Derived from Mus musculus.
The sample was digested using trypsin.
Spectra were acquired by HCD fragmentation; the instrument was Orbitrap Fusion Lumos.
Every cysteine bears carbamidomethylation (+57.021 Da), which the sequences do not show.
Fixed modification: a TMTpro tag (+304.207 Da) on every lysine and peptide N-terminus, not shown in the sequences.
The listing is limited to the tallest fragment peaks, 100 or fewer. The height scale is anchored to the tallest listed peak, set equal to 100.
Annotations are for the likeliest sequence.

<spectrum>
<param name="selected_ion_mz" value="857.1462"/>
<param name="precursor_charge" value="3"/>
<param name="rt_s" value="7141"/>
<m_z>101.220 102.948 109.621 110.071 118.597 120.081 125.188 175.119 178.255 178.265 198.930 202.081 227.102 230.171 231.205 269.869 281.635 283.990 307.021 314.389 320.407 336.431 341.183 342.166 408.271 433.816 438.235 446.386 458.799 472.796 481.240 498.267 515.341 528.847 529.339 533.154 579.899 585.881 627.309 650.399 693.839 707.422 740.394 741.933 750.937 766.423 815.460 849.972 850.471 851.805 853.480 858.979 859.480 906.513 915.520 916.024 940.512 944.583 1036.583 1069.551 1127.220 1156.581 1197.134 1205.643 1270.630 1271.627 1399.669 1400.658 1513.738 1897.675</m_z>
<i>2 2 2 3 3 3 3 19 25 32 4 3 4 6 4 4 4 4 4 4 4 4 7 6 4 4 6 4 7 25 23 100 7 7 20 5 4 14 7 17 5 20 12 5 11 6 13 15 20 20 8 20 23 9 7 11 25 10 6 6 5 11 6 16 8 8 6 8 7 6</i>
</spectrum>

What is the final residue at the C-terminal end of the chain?
The residue is arginine (R).

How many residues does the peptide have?
19 residues.

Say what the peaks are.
{"y1 +R": 175.119, "y4 +PPE": 498.267, "y5 +E": 627.309, "y6 +L": 740.394, "y7 +L": 853.480, "y8 +S": 940.512, "y9 +E": 1069.551, "y10 +S": 1156.581, "y11 +N": 1270.630, "y12 +E": 1399.669, "b4++": 408.271, "b5 +E": 944.583, "b5++": 472.796, "b6++ +I": 529.339, "b7++ +L": 585.881, "b8++ +E": 650.399, "b9++ +N": 707.422, "b10++ +S": 750.937, "b11++ +E": 815.460, "b12++ +S": 858.979, "b13++ +L": 915.520, "b15++ +LE": 1036.583, "y4-NH3": 481.240, "b10-H2O++": 741.933, "b12-H2O++": 849.972, "b12-NH3++": 850.471, "b13-H2O++": 906.513, "internal-NS": 202.081, "internal-EP": 227.102, "b12++ M+1": 859.480, "b13++ M+1": 916.024, "y11 M+1": 1271.627}

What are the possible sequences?
RLLQEILENSESLLEPPER [99%]

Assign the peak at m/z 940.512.
m/z 940.512 = y8; the last 8 residues (SLLEPPER), charge 1+.